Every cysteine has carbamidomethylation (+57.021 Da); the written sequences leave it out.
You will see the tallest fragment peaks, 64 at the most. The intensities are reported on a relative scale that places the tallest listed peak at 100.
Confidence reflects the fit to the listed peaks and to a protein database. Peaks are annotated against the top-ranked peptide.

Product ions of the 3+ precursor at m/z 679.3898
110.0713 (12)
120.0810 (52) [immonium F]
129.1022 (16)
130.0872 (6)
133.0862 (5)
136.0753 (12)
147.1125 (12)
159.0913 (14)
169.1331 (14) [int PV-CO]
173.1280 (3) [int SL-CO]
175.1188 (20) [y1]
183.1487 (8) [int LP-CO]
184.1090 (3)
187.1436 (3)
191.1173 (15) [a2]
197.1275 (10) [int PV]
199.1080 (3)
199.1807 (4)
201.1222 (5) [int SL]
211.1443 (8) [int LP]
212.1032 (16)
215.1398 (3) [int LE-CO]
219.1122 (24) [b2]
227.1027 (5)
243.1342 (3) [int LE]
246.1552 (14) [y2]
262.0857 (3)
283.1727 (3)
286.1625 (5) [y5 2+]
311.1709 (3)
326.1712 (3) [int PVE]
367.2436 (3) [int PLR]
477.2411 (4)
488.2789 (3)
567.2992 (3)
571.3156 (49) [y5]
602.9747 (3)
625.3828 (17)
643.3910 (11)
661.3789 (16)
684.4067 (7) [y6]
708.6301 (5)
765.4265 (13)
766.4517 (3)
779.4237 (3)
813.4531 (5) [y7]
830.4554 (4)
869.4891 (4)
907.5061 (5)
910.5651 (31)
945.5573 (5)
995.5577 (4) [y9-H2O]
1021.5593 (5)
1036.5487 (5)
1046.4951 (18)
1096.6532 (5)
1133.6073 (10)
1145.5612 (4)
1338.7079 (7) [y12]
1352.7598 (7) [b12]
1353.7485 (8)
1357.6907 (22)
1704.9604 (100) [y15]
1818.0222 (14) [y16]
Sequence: FALPLRPVESLEIPVEAR
Estimated probability: 90%
Close rivals: none in contention
PTMs: none; Calculated monoisotopic mass: 2035.1466 Da; Precursor mass error: +0.5 ppm; Explained intensity: 54%; Bonds covered: 8 of 17; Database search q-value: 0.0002; Protein's organism: Apis mellifera; Observed mass: 2035.148 Da

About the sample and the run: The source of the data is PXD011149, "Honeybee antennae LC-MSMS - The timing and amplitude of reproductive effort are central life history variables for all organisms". Sample source (organism): Apis mellifera. Protease: trypsin. Acquisition instrument: Q Exactive.